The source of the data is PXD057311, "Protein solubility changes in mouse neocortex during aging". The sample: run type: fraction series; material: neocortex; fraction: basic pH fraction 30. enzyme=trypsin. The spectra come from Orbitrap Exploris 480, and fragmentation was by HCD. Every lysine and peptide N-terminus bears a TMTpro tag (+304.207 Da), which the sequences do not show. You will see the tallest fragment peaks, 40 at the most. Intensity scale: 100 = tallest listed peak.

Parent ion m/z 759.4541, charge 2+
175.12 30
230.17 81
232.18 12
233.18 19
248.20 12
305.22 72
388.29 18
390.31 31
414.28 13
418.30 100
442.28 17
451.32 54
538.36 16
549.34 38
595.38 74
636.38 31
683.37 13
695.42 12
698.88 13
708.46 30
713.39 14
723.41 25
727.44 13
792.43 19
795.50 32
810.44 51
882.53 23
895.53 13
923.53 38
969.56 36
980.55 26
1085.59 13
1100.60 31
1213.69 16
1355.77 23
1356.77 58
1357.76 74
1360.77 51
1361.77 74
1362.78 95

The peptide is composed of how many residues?
Residues: 9.

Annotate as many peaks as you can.
y1 +K at 451.32, y2 +S at 538.36, y3 +G at 595.38, y4 +L at 708.46, y5 +S at 795.50, y6 +S at 882.53, y7 +S at 969.56, y8 +M at 1100.60, b1 +L at 418.30, b2 +M at 549.34, b3 +S at 636.38, b4 +S at 723.41, b5 +S at 810.44, b6 +L at 923.53, b7 +G at 980.55, b5-H2O at 792.43, a1 at 390.31, a4 at 695.42, a6 at 895.53, cleaved tag at 305.22

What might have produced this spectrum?
1) LMSSSLGSK: firm, 99%